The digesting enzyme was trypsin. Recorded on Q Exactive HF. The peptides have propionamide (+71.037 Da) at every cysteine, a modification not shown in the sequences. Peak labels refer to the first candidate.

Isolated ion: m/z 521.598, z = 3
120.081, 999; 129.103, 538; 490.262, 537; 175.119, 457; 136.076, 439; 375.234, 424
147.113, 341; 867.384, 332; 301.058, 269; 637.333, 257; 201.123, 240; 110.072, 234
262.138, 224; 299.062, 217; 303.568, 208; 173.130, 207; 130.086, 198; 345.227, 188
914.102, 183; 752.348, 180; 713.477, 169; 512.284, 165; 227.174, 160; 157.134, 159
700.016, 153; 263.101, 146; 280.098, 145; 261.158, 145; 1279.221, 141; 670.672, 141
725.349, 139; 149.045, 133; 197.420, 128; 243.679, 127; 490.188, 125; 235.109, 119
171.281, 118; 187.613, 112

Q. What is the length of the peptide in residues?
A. The peptide has 15 residues.

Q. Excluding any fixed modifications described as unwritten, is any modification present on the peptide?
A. None to report.

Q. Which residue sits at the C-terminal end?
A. R (arginine).

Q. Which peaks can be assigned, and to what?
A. y1 at 175.119; y3 at 375.234; y4 at 490.262; y5 at 637.333; y6 at 752.348; y7 at 867.384; b6 at 512.284; imm F at 120.081

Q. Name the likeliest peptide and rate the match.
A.
* AAVQAALADDFDTVR | 99%

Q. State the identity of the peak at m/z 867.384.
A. At m/z 867.384 the ion is y7, which denotes the last 7 residues (DDFDTVR), charge 1+.

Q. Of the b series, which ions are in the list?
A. b6.

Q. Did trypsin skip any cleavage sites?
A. Zero missed sites.